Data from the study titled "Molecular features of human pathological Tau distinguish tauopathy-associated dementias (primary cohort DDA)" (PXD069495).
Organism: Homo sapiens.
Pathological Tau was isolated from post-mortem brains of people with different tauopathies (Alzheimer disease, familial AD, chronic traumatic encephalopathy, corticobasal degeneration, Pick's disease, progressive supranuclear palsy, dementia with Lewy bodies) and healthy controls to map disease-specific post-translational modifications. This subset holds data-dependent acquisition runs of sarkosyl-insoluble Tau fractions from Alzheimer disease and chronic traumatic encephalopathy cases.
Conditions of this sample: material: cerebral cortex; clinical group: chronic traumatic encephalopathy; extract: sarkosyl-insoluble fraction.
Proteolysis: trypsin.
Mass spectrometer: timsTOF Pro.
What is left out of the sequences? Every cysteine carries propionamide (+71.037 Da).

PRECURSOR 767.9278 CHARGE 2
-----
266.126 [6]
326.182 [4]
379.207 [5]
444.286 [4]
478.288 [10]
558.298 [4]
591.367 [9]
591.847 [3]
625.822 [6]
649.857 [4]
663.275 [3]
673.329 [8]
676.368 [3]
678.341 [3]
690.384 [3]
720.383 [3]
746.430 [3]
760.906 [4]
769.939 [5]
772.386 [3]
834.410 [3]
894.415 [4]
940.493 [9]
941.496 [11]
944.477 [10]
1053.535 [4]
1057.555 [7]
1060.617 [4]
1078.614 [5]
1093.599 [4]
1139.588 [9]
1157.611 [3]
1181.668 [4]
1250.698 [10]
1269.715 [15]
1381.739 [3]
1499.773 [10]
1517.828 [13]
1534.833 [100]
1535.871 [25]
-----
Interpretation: HQLVLTAVDGGTPAR
ID confidence: 0.99
Molecular formula: C66H111N21O21; Mass error: +9.6 ppm; Share of listed intensity explained: 54%; Bond coverage: 7 of 14; Protein: Protocadherin gamma-C5 (PCDHGC5, Q9Y5F6); Protein positions: 208-222; Taxon: Homo sapiens; Precursor neutral mass: 1533.841 Da; Residues the ladder does not order: H1-Q2, T6-A7, G10-R15
Assignments: 1534.833 is prec; 1269.715 is y13; 944.477 is y10; 591.367 is b5; 1139.588 is y12-NH3; 673.329 is y7; 1057.555 is y11; 266.126 is b2; 379.207 is b3; 326.182 is y3-NH3; 558.298 is y6; 772.386 is y8; 746.430 is b7-NH3; 690.384 is y14-H2O++